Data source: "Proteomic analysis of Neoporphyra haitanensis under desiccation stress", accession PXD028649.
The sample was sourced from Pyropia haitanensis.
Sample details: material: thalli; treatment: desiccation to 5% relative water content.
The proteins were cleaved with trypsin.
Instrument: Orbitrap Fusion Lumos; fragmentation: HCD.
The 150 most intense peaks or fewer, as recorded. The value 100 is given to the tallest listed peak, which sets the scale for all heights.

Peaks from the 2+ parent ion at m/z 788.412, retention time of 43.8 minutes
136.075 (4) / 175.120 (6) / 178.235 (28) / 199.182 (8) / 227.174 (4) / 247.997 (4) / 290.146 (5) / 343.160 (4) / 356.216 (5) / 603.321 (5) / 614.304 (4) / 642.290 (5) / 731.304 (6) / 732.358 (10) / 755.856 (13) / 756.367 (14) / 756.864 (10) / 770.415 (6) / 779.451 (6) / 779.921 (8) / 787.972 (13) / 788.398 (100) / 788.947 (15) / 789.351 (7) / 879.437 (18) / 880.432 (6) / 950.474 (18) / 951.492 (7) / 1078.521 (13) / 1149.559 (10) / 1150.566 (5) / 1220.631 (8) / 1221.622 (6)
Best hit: LLEAAQAFETAAGGAR (confidence 0.99)
Theoretical neutral mass: 1574.8053 Da
Intensity explained: 27%
Cleavages seen: 9 of 15
Precursor neutral mass: 1574.809 Da
Stretches of unproven order: T10-A15
Fragment annotation: [(175.12, "y1"), (603.32, "y7"), (732.36, "y8"), (879.44, "y9"), (950.47, "y10"), (1078.52, "y11"), (1149.56, "y12"), (227.17, "b2"), (356.22, "b3"), (199.18, "a2"), (1150.57, "y12 13C")]